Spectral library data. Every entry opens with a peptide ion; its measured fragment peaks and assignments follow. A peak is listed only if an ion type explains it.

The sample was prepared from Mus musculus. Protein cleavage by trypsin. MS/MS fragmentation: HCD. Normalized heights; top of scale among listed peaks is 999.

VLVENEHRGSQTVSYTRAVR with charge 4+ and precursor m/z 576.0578
mz 102.0554 int 38 id imm(E),
mz 110.0715 int 53 id imm(H),
mz 112.0873 int 28 id imm(R-NH3),
mz 136.0758 int 62 id imm(Y),
mz 173.1284 int 30 id int(TV-CO),
mz 175.1191 int 216 id y1,
mz 183.1127 int 16 id int(TV-H2O),
mz 185.1650 int 999 id a2,
mz 201.1234 int 149 id int(TV),
mz 213.1598 int 450 id b2,
mz 223.1080 int 34 id int(SY-CO),
mz 229.1186 int 65 id int(VE),
mz 251.1031 int 58 id int(SY),
mz 274.1875 int 16 id y2,
mz 345.2244 int 27 id y3,
mz 383.2197 int 21 id y6++,
mz 476.2729 int 15 id y8++,
mz 494.2737 int 23 id y13+++,
mz 539.9568 int 199 id y14+++,
mz 582.9711 int 57 id y15+++,
mz 585.3459 int 50 id y5-NH3,
mz 620.9852 int 309 id y16+++,
mz 662.8528 int 108 id y12++,
mz 663.9995 int 480 id y17+++,
mz 697.0224 int 853 id y18+++,
mz 732.3892 int 68 id y13-NH3++,
mz 734.7172 int 345 id y19+++,
mz 748.4095 int 50 id y6-NH3,
mz 800.9150 int 40 id y14-NH3++,
mz 801.4178 int 45 id y14-NH3++ 13C,
mz 835.4409 int 115 id y7-NH3,
mz 852.4689 int 27 id y7,
mz 922.4625 int 65 id y16-NH3++,
mz 934.5076 int 32 id y8-NH3,
mz 986.9828 int 28 id y17-NH3++
Posterior probability: 99%

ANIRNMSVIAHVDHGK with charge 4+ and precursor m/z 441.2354
mz 104.0534 int 151 id imm(M),
mz 110.0717 int 999 id imm(H),
mz 129.1024 int 981 id y1-H2O,
mz 130.0864 int 96 id y1-NH3,
mz 147.1127 int 360 id y1,
mz 169.0611 int 158 id b2-NH3,
mz 186.0877 int 346 id b2,
mz 187.1080 int 140 id y2-NH3,
mz 204.1344 int 488 id y2,
mz 322.1873 int 151 id int(IAH),
mz 341.1935 int 554 id y3,
mz 352.1613 int 146 id int(HVD),
mz 382.1953 int 115 id y7++,
mz 409.1830 int 120 id int(VDHG),
mz 423.2008 int 91 id int(AHVD),
mz 456.2186 int 164 id y4,
mz 552.2903 int 93 id b5-NH3,
mz 555.2863 int 309 id y5,
mz 692.3460 int 333 id y6,
mz 763.3840 int 194 id y7
Posterior probability: 99%